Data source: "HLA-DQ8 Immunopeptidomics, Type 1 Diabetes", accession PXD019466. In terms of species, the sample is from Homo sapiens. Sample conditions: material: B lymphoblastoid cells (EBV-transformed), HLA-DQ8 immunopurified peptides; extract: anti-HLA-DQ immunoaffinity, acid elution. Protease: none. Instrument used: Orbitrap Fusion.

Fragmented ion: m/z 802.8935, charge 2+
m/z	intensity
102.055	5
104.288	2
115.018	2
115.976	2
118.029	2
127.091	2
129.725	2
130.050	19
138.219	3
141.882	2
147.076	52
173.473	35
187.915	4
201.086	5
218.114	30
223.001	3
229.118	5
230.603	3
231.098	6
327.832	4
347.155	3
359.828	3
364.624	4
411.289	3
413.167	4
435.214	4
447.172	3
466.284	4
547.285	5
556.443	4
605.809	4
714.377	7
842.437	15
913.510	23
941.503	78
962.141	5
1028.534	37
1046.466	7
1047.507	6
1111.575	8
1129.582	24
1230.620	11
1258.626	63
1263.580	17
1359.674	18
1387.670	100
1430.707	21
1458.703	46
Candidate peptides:
#1 IDISERQVSTEEAQ [99%]
Elemental formula: C65H109N19O28 | Precursor mass error: +2.2 ppm | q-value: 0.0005 | Source protein: Ras-related protein Rab-9A (RAB9A, P51151) | Residues: 126-139
Identified fragments:
- imm E, 102.055
- y1-NH3, 130.050
- y1, 147.076
- y2-NH3, 201.086
- y2, 218.114
- b2, 229.118
- int(TE), 231.098
- y3, 347.155
- int(STEE), 447.172
- b6, 714.377
- b7, 842.437
- a8, 913.510
- b8, 941.503
- b9, 1028.534
- y9, 1047.507
- b10-H2O, 1111.575
- b10, 1129.582
- b11, 1258.626
- y11, 1263.580
- a12, 1359.674
- b12, 1387.670
- a13, 1430.707
- b13, 1458.703